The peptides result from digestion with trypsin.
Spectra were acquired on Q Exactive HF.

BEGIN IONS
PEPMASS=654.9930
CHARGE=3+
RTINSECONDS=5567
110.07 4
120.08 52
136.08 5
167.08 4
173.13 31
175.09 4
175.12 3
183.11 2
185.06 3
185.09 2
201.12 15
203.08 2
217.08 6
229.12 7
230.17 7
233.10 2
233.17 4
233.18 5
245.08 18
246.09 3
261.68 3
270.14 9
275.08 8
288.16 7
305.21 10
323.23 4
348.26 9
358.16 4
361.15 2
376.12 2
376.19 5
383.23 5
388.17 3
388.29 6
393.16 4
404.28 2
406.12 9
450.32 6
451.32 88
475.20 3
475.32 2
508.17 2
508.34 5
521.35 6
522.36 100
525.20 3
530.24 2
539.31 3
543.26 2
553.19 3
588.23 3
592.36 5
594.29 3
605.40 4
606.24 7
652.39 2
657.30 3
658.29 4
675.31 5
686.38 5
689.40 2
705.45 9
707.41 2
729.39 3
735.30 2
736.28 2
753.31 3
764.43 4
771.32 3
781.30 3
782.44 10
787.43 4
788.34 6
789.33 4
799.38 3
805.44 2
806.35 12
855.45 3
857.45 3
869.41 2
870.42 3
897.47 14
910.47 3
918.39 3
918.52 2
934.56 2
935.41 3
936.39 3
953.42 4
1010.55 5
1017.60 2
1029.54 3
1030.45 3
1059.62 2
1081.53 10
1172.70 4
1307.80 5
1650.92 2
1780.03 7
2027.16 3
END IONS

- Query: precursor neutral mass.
  That works out to 1961.957 Da: (m/z − 1.00728) × 3.

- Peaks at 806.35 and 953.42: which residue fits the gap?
  Gap: 147.07 | Match: phenylalanine (F) | Residue mass: 147.07

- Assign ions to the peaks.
  120.08: immonium F, 173.13: a2, 175.09: internal MA-CO, 183.11: b2-H2O, 201.12: b2, 203.08: internal MA, 217.08: internal DE-CO, 229.12: internal LD, 245.08: internal DE, 246.09: internal NM, 261.68: y2^2+, 270.14: b3-H2O, 275.08: internal C[+57.0215]N, 288.16: b3, 305.21: cleaved tag, 358.16: internal LDE, 361.15: internal SLC[+57.0215], 376.12: internal DEM, 376.19: internal FLD, 383.23: b4-H2O, 388.17: internal LC[+57.0215]N, 393.16: internal NMF, 406.12: internal C[+57.0215]NM, 451.32: y1, 475.20: internal SLC[+57.0215]N, 522.36: y2, 543.26: b5-H2O, 553.19: internal C[+57.0215]NMF, 657.30: b6-H2O, 658.29: b6-NH3, 675.31: b6, 764.43: y4-H2O, 782.44: y4, 788.34: b7-H2O, 789.33: b7-NH3, 806.35: b7, 897.47: y5, 935.41: b8-H2O, 936.39: b8-NH3, 953.42: b8, 1010.55: y6

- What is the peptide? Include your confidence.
  1. SLSLC[+57.0215]NMFLDEMAK[+304.2071]	0.99

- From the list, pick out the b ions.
  b2, b3, b6, b7 and b8.

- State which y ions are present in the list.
  y1, y2, y4, y5 and y6.

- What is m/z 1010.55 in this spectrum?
  Ion y6 is the peak at m/z 1010.55: the last 6 residues (LDEMAK), charge 1+.

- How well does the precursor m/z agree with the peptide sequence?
  Taking 654.9935 as the calculated m/z, the error equals -0.7 ppm.